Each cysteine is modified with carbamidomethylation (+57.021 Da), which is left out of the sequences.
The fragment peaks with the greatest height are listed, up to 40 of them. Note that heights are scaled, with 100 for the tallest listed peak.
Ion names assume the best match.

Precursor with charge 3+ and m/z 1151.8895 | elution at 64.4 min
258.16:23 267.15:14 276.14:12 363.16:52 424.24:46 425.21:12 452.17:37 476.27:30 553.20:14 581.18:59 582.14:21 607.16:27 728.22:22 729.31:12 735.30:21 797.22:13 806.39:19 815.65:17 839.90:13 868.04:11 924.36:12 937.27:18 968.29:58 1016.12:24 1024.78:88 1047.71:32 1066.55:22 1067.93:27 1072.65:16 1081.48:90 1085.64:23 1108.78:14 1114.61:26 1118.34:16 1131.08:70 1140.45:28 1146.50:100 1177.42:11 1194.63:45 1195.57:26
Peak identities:
- y2-H2O, 258.16
- y2, 276.14
- y3, 363.16
- a4, 424.24
- b4, 452.17
- y4, 476.27
- a5, 553.20
- b5, 581.18
- b5 iso1, 582.14
- y5, 607.16
- b6, 728.22
- b6 iso1, 729.31
- y6, 735.30
- y7, 806.39
- b21^3, 839.90
- y8, 937.27
- b16^2, 968.29
- b17^2, 1024.78
- y9, 1066.55
- b18^2, 1081.48
- y19^2, 1118.34
- y10-NH3, 1177.42
- b20^2 or y10, 1194.63
Leading candidate: ISNHEFSICMRPNQGYLIVQEMAQMLSEK, high
Chemical formula: C148H237N41O46S4 | Mass error: +3.4 ppm | Intensity explained: 62% | Protein match: Cyclo(L-leucyl-L-leucyl) synthase (yvmC, O34351) | Precursor neutral mass: 3452.647 Da | Order not fixed by the main ion series: I1-H4, S7-M10, R11-Y16, V19-Q20, E28-K29

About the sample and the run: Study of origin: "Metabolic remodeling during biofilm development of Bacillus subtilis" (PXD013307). Biological source: Bacillus subtilis subsp. subtilis NCIB 3610 = ATCC 6051 = DSM 10. Experimental condition: strain: NCIB 3610; material: pellicle biofilm cells; time: 32 h. Protein digestion was performed with trypsin. For these spectra the fragmentation method was HCD. Fragment tolerance: 0.5 m/z.